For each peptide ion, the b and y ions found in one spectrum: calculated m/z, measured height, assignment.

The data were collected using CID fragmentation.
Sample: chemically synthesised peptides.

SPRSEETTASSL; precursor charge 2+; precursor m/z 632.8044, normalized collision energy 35
185.092=5 b2
219.134=243 y2
306.166=249 y3
341.193=100 b3
377.203=67 y4
394.183=10 b7(2+)
428.225=37 b4
444.707=39 b8(2+)
478.251=132 y5
480.225=272 b9(2+)
523.741=285 b10(2+)
540.762=381 y10(2+)
557.268=117 b5
567.257=466 b11(2+)
579.298=141 y6
589.288=15 y11(2+)
686.310=269 b6
708.341=32 y7
787.358=287 b7
837.384=6 y8
888.406=394 b8
924.416=32 y9
959.443=999 b9
1046.475=653 b10
1080.517=5 y10
1133.507=44 b11

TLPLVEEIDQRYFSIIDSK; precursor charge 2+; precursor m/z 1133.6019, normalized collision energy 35
349.172=32 y3
462.256=82 y4
524.344=52 b5
575.340=60 y5
647.854=76 b11(2+)
653.387=35 b6
662.372=149 y6
686.349=24 y11(2+)
729.385=26 b12(2+)
742.891=64 y12(2+)
782.429=100 b7
802.920=60 b13(2+)
809.440=190 y7
846.436=22 b14(2+)
895.513=143 b8
902.978=44 b15(2+)
921.468=150 y15(2+)
959.520=69 b16(2+)
972.504=136 y8
978.010=55 y16(2+)
1010.540=107 b9
1026.536=999 y17(2+)
1060.549=238 b18(2+)
1083.078=142 y18(2+)
1138.599=55 b10
1256.663=660 y10
1294.700=223 b11
1371.690=174 y11
1457.763=172 b12
1484.774=71 y12
1604.832=300 b13
1613.817=149 y13
1691.864=137 b14
1742.859=162 y14
1804.948=379 b15
1841.928=14 y15
1918.032=206 b16
1955.012=14 y16

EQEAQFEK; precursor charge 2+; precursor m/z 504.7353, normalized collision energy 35
147.113=42 y1
258.108=81 b2
276.145=151 y4(2+)
276.155=151 y2
376.185=31 y6(2+)
387.151=22 b3
423.224=999 y3
440.214=747 y7(2+)
458.188=8 b4
551.282=767 y4
586.247=3 b5
622.320=452 y5
733.315=31 b6
751.362=379 y6
862.358=21 b7
879.421=2 y7

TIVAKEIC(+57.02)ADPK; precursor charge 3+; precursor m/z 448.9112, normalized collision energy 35
147.113=9 y1
180.100=1 y3(2+)
215.139=223 b2
244.166=322 y2
257.173=1 b5(2+)
314.207=39 b3
352.176=3 y6(2+)
359.193=4 y3
378.237=3 b7(2+)
385.245=18 b4
430.230=44 y4
458.252=20 b8(2+)
480.745=17 y8(2+)
493.771=9 b9(2+)
513.340=7 b5
516.263=89 y9(2+)
551.284=370 b10(2+)
565.797=999 y10(2+)
590.260=8 y5
599.810=5 b11(2+)
622.339=19 y11(2+)
642.382=5 b6
703.344=3 y6
755.466=26 b7
832.387=2 y7
915.497=1 b8

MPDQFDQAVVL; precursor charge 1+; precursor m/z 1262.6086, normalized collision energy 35
401.276=3 y4
472.186=17 b4
529.334=7 y5
619.254=47 b5
644.361=21 y6
734.281=177 b6
791.430=24 y7
862.340=102 b7
919.488=50 y8
933.377=205 b8
1032.446=803 b9
1034.515=14 y9
1131.514=999 b10
1131.568=999 y10

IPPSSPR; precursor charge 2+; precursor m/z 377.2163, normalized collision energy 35
175.119=8 y1
211.144=330 b2
272.148=120 y5(2+)
272.172=120 y2
308.197=9 b3
320.674=923 y6(2+)
359.204=54 y3
395.229=14 b4
446.236=18 y4
482.261=1 b5
543.289=999 y5
579.314=1 b6
640.341=22 y6

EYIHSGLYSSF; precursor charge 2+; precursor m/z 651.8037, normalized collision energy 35
253.118=613 y2
293.113=74 b2
340.150=524 y3
344.158=5 b6(2+)
406.197=47 b3
449.209=7 y8(2+)
482.232=102 b8(2+)
503.214=609 y4
525.748=111 b9(2+)
543.256=117 b4
569.264=517 b10(2+)
587.282=34 y10(2+)
616.298=106 y5
630.288=65 b5
673.319=18 y6
687.310=51 b6
760.351=115 y7
800.394=520 b7
897.410=223 y8
963.457=999 b8
1010.494=161 y9
1050.489=598 b9
1137.521=268 b10
1173.557=1 y10

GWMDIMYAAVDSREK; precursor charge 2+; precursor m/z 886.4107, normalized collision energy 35
276.155=28 y2
375.149=61 b3
432.257=58 y3
438.233=45 y8(2+)
490.175=201 b4
519.289=935 y4
519.764=935 y9(2+)
585.285=127 y10(2+)
603.260=390 b5
634.315=583 y5
641.827=369 y11(2+)
699.340=262 y12(2+)
733.384=519 y6
734.300=347 b6
764.860=253 y13(2+)
804.421=779 y7
813.358=215 b14(2+)
875.458=965 y8
897.363=110 b7
968.400=181 b8
1038.521=999 y9
1039.438=847 b9
1138.506=186 b10
1169.562=905 y10
1253.533=78 b11
1282.646=156 y11
1340.565=22 b12
1397.673=143 y12
1496.666=46 b13
1528.713=44 y13
1625.709=90 b14

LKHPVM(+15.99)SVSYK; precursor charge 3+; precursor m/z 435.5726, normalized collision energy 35
147.113=121 y1
190.126=21 b3(2+)
199.108=32 y3(2+)
238.653=20 b4(2+)
242.186=283 b2
288.187=564 b5(2+)
292.158=17 y5(2+)
310.176=66 y2
361.705=482 b6(2+)
365.676=180 y6(2+)
379.245=311 b3
397.208=330 y3
405.221=99 b7(2+)
415.210=514 y7(2+)
454.755=105 b8(2+)
463.736=913 y8(2+)
476.298=50 b4
496.277=67 y4
498.271=93 b9(2+)
532.266=975 y9(2+)
575.366=147 b5
579.802=236 b10(2+)
583.309=428 y5
596.313=999 y10(2+)
722.402=51 b6
730.344=636 y6
809.434=10 b7
829.412=90 y7
908.502=21 b8
926.465=112 y8
995.534=17 b9
1063.524=1 y9

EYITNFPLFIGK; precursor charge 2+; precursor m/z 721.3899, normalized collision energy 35
204.134=53 y2
293.113=139 b2
317.218=173 y3
406.197=91 b3
411.250=1 y7(2+)
464.287=169 y4
468.271=3 y8(2+)
507.245=46 b4
518.795=57 y9(2+)
575.337=175 y10(2+)
577.371=39 y5
621.288=87 b5
656.869=26 y11(2+)
674.424=999 y6
768.356=143 b6
821.492=796 y7
865.409=5 b7
935.535=400 y8
978.493=37 b8
1036.583=825 y9
1125.562=110 b9
1149.667=244 y10
1238.646=424 b10
1295.667=19 b11
1312.730=1 y11